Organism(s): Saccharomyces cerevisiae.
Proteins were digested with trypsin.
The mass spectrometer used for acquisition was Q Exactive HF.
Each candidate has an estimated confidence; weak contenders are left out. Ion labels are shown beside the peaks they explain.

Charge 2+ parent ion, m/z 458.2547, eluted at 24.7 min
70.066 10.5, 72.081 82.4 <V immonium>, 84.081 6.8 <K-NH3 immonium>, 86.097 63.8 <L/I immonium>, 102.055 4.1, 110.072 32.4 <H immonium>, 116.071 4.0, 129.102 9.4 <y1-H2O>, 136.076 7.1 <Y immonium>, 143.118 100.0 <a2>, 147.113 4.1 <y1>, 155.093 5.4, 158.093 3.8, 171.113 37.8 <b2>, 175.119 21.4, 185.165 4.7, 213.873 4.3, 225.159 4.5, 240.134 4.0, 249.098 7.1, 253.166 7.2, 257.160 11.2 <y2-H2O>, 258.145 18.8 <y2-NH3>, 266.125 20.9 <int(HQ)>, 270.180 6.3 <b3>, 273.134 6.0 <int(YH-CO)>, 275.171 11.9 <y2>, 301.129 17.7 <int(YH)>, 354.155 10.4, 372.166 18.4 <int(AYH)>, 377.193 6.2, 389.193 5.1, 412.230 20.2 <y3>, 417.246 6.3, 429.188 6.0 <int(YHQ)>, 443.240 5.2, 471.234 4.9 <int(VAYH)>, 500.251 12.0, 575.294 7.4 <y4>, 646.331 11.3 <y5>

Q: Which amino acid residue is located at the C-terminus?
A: Lysine, written K.

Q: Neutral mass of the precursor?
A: Using (m/z − 1.00728) × 2, the mass is 914.495 Da.

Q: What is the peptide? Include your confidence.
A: GLVAYHQK 99%